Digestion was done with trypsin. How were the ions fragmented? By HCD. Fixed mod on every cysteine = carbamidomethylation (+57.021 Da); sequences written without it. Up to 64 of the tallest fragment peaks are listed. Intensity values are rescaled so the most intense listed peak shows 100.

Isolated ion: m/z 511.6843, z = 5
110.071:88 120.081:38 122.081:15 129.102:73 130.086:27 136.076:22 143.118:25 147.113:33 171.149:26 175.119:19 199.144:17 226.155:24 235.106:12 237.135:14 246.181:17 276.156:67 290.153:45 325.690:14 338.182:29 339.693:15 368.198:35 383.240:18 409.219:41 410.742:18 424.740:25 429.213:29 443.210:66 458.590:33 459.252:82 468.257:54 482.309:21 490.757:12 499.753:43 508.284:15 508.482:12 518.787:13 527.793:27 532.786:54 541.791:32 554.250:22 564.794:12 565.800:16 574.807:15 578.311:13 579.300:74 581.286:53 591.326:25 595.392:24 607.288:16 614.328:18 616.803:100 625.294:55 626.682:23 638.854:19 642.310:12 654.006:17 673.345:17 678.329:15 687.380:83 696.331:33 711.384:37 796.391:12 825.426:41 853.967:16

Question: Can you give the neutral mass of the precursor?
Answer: Multiplying (m/z − 1.00728) by 5 gives a neutral mass of 2553.385 Da.

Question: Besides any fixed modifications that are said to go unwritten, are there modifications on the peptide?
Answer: Yes, it is modified: deamidation on N3.

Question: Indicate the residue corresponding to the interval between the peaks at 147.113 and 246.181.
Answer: The peaks are 99.068 apart, matching valine (V) with residue mass 99.068.

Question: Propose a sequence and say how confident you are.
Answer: LRN(deam)GHVGISFVPKETGEHLVHVK, 99%

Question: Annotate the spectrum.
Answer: y1 (147.11); y2 (246.18); y3 (383.24); y4 (482.31); y5 (595.39); y10++ (574.81); y11++ (638.85); y12++ (687.38); y12+++ (458.59); y15++ (853.97); b5 (579.30); b5++ (290.15); b7++ (368.20); b8++ (424.74); b9++ (468.26); b10++ (541.79); b11++ (591.33); b18+++ (654.01); y1-H2O (129.10); y1-NH3 (130.09); y10-H2O++ (565.80); b9-H2O++ (459.25); b10-H2O++ (532.79); internal-PK (226.16); internal-SF (235.11); internal-HV (237.14); internal-PKETGE (642.31); imm H (110.07); imm F (120.08)

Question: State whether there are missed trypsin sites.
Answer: No cut occurred after R2 and K13, so the count is 2.

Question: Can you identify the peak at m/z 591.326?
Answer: Ion: b11++. m/z: 591.326. Corresponds to the first 11 residues (LRNGHVGISFV), charge 2+.